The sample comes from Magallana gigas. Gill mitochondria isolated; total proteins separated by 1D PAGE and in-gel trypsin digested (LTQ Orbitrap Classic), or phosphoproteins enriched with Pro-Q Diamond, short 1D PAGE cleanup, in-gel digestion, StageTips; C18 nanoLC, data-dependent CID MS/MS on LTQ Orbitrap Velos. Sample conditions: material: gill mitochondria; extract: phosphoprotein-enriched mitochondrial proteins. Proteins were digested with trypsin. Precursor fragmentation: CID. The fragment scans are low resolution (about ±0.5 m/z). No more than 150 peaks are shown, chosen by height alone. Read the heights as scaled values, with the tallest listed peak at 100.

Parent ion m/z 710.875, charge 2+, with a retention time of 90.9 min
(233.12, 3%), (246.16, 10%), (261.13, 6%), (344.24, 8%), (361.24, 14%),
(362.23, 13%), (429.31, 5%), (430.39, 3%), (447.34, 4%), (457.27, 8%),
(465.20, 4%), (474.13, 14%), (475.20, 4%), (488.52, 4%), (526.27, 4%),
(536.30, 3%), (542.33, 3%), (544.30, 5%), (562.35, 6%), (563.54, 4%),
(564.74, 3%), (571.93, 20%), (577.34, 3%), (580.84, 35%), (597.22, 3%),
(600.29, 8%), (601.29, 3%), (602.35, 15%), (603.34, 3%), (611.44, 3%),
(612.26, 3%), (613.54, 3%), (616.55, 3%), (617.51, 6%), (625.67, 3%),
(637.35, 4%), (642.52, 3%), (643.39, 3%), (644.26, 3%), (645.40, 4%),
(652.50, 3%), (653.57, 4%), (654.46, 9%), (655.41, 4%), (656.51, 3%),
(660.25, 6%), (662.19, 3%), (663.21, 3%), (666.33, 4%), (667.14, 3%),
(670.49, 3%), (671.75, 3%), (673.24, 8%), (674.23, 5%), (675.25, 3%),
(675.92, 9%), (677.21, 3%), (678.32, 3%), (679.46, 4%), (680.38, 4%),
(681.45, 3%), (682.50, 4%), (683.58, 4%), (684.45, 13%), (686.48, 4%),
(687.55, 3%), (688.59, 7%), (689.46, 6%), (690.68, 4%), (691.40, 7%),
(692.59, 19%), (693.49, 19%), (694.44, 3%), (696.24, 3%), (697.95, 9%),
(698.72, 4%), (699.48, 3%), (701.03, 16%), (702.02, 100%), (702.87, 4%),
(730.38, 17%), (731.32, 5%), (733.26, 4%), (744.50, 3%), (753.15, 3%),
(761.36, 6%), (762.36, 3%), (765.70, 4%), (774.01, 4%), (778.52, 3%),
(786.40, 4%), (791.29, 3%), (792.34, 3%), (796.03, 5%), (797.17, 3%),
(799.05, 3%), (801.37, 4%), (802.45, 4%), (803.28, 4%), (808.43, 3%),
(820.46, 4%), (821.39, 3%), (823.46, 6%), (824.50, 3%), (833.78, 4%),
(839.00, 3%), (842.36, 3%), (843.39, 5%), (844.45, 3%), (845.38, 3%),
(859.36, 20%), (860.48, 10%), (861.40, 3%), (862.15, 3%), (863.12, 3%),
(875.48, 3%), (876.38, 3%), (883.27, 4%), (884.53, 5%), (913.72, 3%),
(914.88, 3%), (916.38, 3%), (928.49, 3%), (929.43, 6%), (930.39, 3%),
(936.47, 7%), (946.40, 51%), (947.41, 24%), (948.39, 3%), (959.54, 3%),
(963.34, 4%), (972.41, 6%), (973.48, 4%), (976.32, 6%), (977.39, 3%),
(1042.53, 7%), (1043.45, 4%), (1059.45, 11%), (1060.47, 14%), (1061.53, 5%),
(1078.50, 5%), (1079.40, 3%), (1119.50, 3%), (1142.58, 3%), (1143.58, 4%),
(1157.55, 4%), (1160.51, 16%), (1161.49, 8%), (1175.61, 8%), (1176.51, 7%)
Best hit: LFTLSEQQLDAR
Match probability: 99%
Next best: -
Mods: none
Chemical formula: C62H101N17O21
Theoretical neutral mass: 1419.7358 Da
Explained intensity: 44%
Cleavages seen: 10 of 11
Assigned peaks:
  702.02 precursor-H2O(2+)
  946.40 y8
  580.84 y10(2+)
  859.36 y7
  571.93 y10-H2O(2+)
  730.38 y6
  1160.51 y10
  602.35 y5
  361.24 y3
  474.13 y4
  1060.47 b9
  1059.45 y9
  246.16 y2
  860.48 y7 M+1
  654.46 y11(2+)
  1161.49 y10 M+1
  1175.61 b10
  691.40 b6
  1176.51 b10 M+1
  261.13 b2
  562.35 b5
  731.32 y6 M+1
  544.30 b5-H2O
  1061.53 b9 M+1
  801.37 b7-H2O
  1157.55 b10-H2O
  233.12 a2
  842.36 y7-NH3
  603.34 y5 M+1